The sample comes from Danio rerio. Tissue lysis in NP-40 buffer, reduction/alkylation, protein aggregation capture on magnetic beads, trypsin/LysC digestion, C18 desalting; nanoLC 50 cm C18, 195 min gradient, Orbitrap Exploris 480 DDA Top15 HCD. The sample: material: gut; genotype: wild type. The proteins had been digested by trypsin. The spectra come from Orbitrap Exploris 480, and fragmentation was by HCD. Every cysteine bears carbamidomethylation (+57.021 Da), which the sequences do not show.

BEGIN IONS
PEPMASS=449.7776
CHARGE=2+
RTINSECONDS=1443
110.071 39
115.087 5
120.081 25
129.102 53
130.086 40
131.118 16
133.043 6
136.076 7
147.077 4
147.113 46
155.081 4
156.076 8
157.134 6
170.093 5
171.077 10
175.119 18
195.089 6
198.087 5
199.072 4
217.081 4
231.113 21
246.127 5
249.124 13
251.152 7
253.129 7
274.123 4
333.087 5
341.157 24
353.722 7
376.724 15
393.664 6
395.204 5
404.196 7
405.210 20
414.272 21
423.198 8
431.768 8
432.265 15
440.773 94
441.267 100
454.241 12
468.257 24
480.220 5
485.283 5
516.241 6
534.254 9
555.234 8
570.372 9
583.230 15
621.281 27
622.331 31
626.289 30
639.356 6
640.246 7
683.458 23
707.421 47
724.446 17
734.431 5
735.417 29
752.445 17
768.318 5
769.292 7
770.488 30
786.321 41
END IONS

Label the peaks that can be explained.
129.102 = y1-H2O, 130.086 = y1-NH3, 147.113 = y1, 155.081 = int PG, 198.087 = b2-H2O, 199.072 = b2-NH3, 376.724 = b7++, 414.272 = y4, 440.773 = precursor-H2O++, 441.267 = precursor-NH3++, 468.257 = b4-NH3, 485.283 = b4, 570.372 = y5, 622.331 = b6-NH3, 639.356 = b6, 683.458 = y6, 724.446 = a7, 734.431 = b7-H2O, 735.417 = b7-NH3, 752.445 = b7, 770.488 = y7

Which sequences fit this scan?
QSLRPGIK - secure